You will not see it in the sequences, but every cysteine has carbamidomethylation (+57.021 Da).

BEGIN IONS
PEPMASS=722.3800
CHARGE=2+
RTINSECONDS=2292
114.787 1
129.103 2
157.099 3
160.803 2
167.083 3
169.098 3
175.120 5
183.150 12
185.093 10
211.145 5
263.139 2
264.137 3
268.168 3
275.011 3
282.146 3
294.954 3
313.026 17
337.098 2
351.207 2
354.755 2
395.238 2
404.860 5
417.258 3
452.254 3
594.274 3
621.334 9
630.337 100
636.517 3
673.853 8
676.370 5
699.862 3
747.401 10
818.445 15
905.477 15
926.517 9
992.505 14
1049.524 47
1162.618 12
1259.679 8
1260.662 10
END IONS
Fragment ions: 175.120 -> y1 +R; 676.370 -> y6; 747.401 -> y7 +A; 818.445 -> y8 +A; 905.477 -> y9 +S; 992.505 -> y10 +S; 1049.524 -> y11 +G; 1162.618 -> y12 +L; 1259.679 -> y13 +P; 630.337 -> y13^2; 673.853 -> y14^2 +S; 185.093 -> b2 +PS; 282.146 -> b3 +P; 395.238 -> b4 +L; 452.254 -> b5 +G; 621.334 -> y13-H2O^2; 167.083 -> b2-H2O; 264.137 -> b3-H2O; 157.099 -> a2; 183.150 -> PL-CO internal; 211.145 -> PL internal; 268.168 -> PLG internal
Candidates:
#1 PSPLGSSAASTALER	firm, 99%
PTMs: none; Calculated mass: 1442.7365 Da; Precursor mass error: +6.2 ppm; Bond coverage: 10 of 14; Organism: Homo sapiens; Measured neutral mass: 1442.745 Da

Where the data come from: The sample was sourced from Homo sapiens. Which fragmentation method? HCD.